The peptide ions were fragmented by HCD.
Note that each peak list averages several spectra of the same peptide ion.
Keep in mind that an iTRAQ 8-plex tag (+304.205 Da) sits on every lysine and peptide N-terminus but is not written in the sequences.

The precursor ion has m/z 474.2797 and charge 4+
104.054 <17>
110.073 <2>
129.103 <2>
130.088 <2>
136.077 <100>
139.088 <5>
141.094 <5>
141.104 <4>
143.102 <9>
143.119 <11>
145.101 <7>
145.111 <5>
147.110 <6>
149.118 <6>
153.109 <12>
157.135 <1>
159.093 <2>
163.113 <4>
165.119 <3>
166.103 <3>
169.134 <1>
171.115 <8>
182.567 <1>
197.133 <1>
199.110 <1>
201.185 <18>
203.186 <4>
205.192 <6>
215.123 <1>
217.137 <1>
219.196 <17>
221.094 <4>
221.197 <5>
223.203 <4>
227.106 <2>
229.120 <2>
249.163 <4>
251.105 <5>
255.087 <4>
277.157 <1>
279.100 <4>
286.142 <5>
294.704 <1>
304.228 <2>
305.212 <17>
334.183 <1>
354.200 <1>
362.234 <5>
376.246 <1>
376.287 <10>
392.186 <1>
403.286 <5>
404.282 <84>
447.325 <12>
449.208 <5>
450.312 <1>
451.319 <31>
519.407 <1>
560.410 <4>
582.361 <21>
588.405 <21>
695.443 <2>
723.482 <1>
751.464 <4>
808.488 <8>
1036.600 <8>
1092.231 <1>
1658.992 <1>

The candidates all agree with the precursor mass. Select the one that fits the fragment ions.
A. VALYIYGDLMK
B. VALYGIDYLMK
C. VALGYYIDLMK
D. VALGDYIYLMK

VALYGIDYLMK (B).

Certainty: almost certain, 99%
Peak annotations: [(104.05, "immonium M"), (136.08, "immonium Y"), (143.12, "internal GI-CO"), (171.12, "internal GI"), (221.09, "internal YG"), (229.12, "internal ID"), (249.16, "internal LY-CO"), (251.11, "internal DY-CO"), (277.16, "internal LY"), (279.10, "internal DY"), (286.14, "internal GID"), (305.21, "intact tag"), (376.29, "a1+"), (392.19, "internal IDY"), (404.28, "b1+"), (447.33, "a2+"), (449.21, "internal YGID"), (451.32, "y1+"), (560.41, "a3+"), (582.36, "y2+"), (588.41, "b3+"), (695.44, "y3+"), (723.48, "a4+"), (751.46, "b4+"), (808.49, "b5+"), (1036.60, "b7+")]